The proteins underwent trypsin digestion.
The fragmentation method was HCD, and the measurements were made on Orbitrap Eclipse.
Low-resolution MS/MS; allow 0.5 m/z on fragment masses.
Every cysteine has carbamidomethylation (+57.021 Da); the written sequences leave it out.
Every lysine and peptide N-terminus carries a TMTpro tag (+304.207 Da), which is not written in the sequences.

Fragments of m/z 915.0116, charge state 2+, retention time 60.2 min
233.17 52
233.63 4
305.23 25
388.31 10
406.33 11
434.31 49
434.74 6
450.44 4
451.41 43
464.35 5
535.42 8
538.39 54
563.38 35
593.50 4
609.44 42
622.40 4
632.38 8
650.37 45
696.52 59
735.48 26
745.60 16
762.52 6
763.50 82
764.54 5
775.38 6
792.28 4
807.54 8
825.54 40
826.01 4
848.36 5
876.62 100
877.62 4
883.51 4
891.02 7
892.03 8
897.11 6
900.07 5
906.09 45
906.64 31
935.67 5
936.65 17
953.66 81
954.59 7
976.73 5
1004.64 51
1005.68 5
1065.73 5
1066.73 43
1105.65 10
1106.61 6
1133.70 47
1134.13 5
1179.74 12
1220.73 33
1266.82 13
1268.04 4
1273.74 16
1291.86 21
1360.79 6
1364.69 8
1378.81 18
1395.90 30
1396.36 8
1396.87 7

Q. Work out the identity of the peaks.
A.
mz,ion
451.41,y1
538.39,y2
609.44,y3
696.52,y4
825.54,y5
953.66,y6
1066.73,y7
1179.74,y8
1266.82,y9
1395.90,y10
434.31,b1
563.38,b2
650.37,b3
763.50,b4
876.62,b5
1004.64,b6
1133.70,b7
1220.73,b8
1291.86,b9
1378.81,b10
807.54,y5-H2O
935.67,y6-H2O
936.65,y6-NH3
632.38,b3-H2O
745.60,b4-H2O
1273.74,b9-H2O
1360.79,b10-H2O
406.33,a1
535.42,a2
622.40,a3
735.48,a4
976.73,a6
1105.65,a7
906.09,precursor-H2O 2+
764.54,b4 isotope
877.62,b5 isotope
954.59,y6 isotope
1005.68,b6 isotope

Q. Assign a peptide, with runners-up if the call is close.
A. EESLIQESASK
Confidence: 0.99

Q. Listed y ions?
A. y1, y2, y3, y4, y5, y6, y7, y8, y9 and y10.